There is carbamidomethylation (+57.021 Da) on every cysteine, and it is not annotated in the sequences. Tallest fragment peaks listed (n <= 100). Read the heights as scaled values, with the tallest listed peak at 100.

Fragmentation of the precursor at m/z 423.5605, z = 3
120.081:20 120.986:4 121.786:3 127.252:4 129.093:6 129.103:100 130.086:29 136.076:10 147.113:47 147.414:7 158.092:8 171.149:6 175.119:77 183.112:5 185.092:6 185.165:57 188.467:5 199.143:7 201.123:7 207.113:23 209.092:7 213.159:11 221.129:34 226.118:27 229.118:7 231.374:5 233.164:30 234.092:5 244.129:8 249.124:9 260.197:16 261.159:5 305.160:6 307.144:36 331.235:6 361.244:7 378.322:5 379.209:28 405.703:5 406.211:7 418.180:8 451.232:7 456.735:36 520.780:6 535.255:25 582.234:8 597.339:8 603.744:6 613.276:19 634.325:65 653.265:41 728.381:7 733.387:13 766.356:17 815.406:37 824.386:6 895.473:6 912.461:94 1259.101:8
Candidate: LDKPSMHEAIK (0.99)
Chemical formula: C55H93N15O17S | Explained intensity: 37% | Backbone bonds with an ion: 8 of 10 | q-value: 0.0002 | Neutral mass: 1267.660 Da | Residues the ladder does not order: L1-D2, H7-E8
Ion assignments: 129.103 = y1-H2O | 130.086 = y1-NH3 | 147.113 = y1 | 201.123 = a2 | 229.118 = b2 | 260.197 = y2 | 331.235 = y3 | 451.232 = HEAI internal | 456.735 = y8 2+ | 520.780 = y9 2+ | 582.234 = PSMHE internal | 597.339 = y5 | 728.381 = y6 | 815.406 = y7 | 912.461 = y8

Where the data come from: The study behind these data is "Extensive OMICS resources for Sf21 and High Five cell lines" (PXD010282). Organisms in this study: Spodoptera frugiperda and Trichoplusia ni. Proteolysis was carried out with trypsin. These are deconvoluted peaks, so an ion of higher charge, the precursor included, can appear at its 1+ m/z.